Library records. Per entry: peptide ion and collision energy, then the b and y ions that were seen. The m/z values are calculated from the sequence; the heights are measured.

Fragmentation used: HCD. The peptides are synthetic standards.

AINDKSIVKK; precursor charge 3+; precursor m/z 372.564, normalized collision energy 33
> 147.113 <100.0> (y(1))
> 185.128 <26.0> (b(2))
> 187.642 <1.0> (y(3)++)
> 275.208 <84.0> (y(2))
> 287.700 <3.0> (y(5)++)
> 299.171 <3.0> (b(3))
> 351.747 <20.0> (y(6)++)
> 374.276 <46.0> (y(3))
> 409.261 <30.0> (y(7)++)
> 414.198 <3.0> (b(4))
> 421.243 <25.0> (b(8)++)
> 466.282 <67.0> (y(8)++)
> 487.360 <19.0> (y(4))
> 522.824 <12.0> (y(9)++)
> 542.293 <3.0> (b(5))
> 574.392 <87.0> (y(5))
> 702.487 <34.0> (y(6))
> 817.514 <23.0> (y(7))
> 841.478 <3.0> (b(8))
> 931.557 <10.0> (y(8))

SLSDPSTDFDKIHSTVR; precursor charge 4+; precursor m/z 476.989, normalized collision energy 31
> 175.119 <11.0> (y(1))
> 201.123 <29.0> (b(2))
> 274.187 <2.0> (y(2))
> 288.155 <2.0> (b(3))
> 300.167 <11.0> (y(5)++)
> 356.709 <4.0> (y(6)++)
> 368.205 <3.0> (y(9)+++)
> 375.235 <4.0> (y(3))
> 403.182 <6.0> (b(4))
> 406.547 <2.0> (y(10)+++)
> 420.756 <10.0> (y(7)++)
> 440.230 <2.0> (y(11)+++)
> 462.267 <21.0> (y(4))
> 469.241 <3.0> (y(12)+++)
> 478.270 <9.0> (y(8)++)
> 501.591 <100.0> (y(13)+++)
> 539.934 <4.0> (y(14)+++)
> 551.804 <23.0> (y(9)++)
> 568.944 <1.0> (y(15)+++)
> 599.326 <31.0> (y(5))
> 609.317 <25.0> (y(10)++)
> 659.841 <39.0> (y(11)++)
> 703.357 <53.0> (y(12)++)
> 712.410 <16.0> (y(6))
> 751.884 <47.0> (y(13)++)
> 840.505 <6.0> (y(7))
> 955.532 <5.0> (y(8))
> 1102.600 <3.0> (y(9))

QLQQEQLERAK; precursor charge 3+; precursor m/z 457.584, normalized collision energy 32
> 147.113 <11.5> (y(1))
> 187.629 <3.4> (y(3)++)
> 218.150 <8.0> (y(2))
> 242.150 <17.2> (b(2))
> 252.150 <3.4> (y(4)++)
> 308.692 <16.1> (y(5)++)
> 370.208 <8.0> (b(3))
> 372.722 <10.3> (y(6)++)
> 374.251 <29.9> (y(3))
> 437.243 <19.5> (y(7)++)
> 498.267 <4.6> (b(4))
> 501.272 <24.1> (y(8)++)
> 503.294 <81.6> (y(4))
> 565.302 <20.7> (y(9)++)
> 612.820 <6.9> (b(10)++)
> 616.378 <100.0> (y(5))
> 621.844 <8.0> (y(10)++)
> 627.310 <5.7> (b(5))
> 744.436 <42.5> (y(6))
> 873.479 <23.0> (y(7))
> 1001.537 <10.3> (y(8))

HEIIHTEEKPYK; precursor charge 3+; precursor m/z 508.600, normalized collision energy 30
> 147.113 <71.6> (y(1))
> 267.109 <72.7> (b(2))
> 310.176 <10.2> (y(2))
> 315.672 <87.5> (b(5)++)
> 366.195 <39.8> (b(6)++)
> 380.193 <42.0> (b(3))
> 407.229 <64.8> (y(3))
> 430.717 <23.9> (b(7)++)
> 447.732 <30.7> (y(7)++)
> 493.277 <100.0> (b(4))
> 495.238 <26.1> (b(8)++)
> 516.261 <36.4> (y(8)++)
> 535.324 <29.5> (y(4))
> 559.285 <48.9> (b(9)++)
> 572.803 <11.4> (y(9)++)
> 607.812 <11.4> (b(10)++)
> 629.346 <25.0> (y(10)++)
> 630.336 <26.1> (b(5))
> 664.366 <11.4> (y(5))
> 689.344 <70.5> (b(11)++)
> 693.867 <75.0> (y(11)++)
> 793.409 <45.5> (y(6))
> 894.457 <84.1> (y(7))
> 989.469 <6.8> (b(8))
> 1031.516 <9.1> (y(8))
> 1117.564 <8.0> (b(9))

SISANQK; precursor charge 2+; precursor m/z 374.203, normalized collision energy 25
> 147.113 <4.0> (y(1))
> 201.123 <17.0> (b(2))
> 275.171 <3.0> (y(2))
> 330.687 <1.0> (y(6)++)
> 389.214 <4.0> (y(3))
> 460.251 <5.0> (y(4))
> 547.283 <100.0> (y(5))
> 660.367 <2.0> (y(6))

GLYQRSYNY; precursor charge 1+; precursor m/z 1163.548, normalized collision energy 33
> 171.113 <8.0> (b(2))
> 296.124 <16.0> (y(2))
> 334.176 <36.0> (b(3))
> 462.235 <14.0> (b(4))
> 618.336 <100.0> (b(5))
> 702.321 <29.0> (y(5))
> 705.368 <30.0> (b(6))
> 830.379 <23.0> (y(6))
> 868.431 <24.0> (b(7))
> 982.474 <84.0> (b(8))
> 993.442 <9.0> (y(7))

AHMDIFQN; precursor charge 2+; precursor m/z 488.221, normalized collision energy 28
> 133.061 <66.0> (y(1))
> 209.103 <18.0> (b(2))
> 261.119 <9.0> (y(2))
> 340.144 <11.0> (b(3))
> 408.188 <3.0> (y(3))
> 455.171 <40.0> (b(4))
> 568.255 <100.0> (b(5))
> 715.323 <53.0> (b(6))
> 843.382 <22.0> (b(7))

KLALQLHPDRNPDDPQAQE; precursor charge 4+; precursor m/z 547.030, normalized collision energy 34
> 148.060 <91.0> (y(1))
> 242.186 <7.0> (b(2))
> 276.119 <11.0> (y(2))
> 313.223 <2.0> (b(3))
> 347.156 <3.0> (y(3))
> 402.758 <13.0> (b(7)++)
> 429.582 <1.0> (b(11)+++)
> 500.276 <5.0> (b(13)+++)
> 538.618 <100.0> (b(14)+++)
> 554.366 <2.0> (b(5))
> 570.969 <38.0> (b(15)+++)
> 613.655 <37.0> (b(16)+++)
> 637.334 <8.0> (b(17)+++)
> 643.870 <3.0> (b(11)++)
> 667.450 <8.0> (b(6))
> 749.910 <7.0> (b(13)++)
> 804.509 <8.0> (b(7))
> 807.423 <49.0> (b(14)++)
> 855.950 <14.0> (b(15)++)
> 919.979 <11.0> (b(16)++)
> 955.498 <3.0> (b(17)++)